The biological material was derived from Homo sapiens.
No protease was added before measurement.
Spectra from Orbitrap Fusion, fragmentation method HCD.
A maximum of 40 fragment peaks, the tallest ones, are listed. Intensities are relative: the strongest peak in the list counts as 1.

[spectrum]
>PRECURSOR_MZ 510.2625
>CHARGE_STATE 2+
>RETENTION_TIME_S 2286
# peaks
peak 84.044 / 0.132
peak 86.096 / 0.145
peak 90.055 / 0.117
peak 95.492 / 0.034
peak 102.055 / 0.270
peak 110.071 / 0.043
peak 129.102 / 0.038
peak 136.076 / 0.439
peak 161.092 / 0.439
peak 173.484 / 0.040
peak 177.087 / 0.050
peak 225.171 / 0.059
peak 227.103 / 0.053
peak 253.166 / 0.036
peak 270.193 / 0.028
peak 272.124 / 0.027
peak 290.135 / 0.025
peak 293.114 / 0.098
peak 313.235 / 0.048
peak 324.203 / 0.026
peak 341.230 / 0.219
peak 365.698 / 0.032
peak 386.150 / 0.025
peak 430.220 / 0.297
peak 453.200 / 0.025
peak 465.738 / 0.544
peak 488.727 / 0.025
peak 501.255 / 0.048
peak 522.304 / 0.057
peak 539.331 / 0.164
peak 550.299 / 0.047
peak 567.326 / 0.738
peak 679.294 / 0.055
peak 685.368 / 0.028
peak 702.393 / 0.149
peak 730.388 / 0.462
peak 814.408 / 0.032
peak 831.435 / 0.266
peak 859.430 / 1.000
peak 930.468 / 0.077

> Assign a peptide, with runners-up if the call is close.
RLAPEYEAA - 0.99

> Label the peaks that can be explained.
859.430 (b7), 567.326 (b5), 465.738 (b8(2+)), 730.388 (b6), 161.092 (y2), 136.076 (Y immonium), 430.220 (b7(2+)), 102.055 (E immonium), 831.435 (a7), 341.230 (b3), 539.331 (a5), 702.393 (a6), 86.096 (L/I immonium), 84.044 (E-H2O immonium), 90.055 (y1), 293.114 (EY internal), 930.468 (b8), 679.294 (y6), 227.103 (PE internal), 313.235 (a3), 501.255 (p-H2O(2+)), 550.299 (b5-NH3), 253.166 (b2-NH3), 365.698 (b6(2+)), 270.193 (b2), 272.124 (y3-H2O), 324.203 (b3-NH3), 290.135 (y3), 453.200 (y4)

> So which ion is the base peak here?
The peak at m/z 859.430 is the ion b7, which here means the first 7 residues (RLAPEYE), charge 1+.

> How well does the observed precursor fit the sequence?
The calculated m/z comes out at 510.2615, for an error of +2.0 ppm.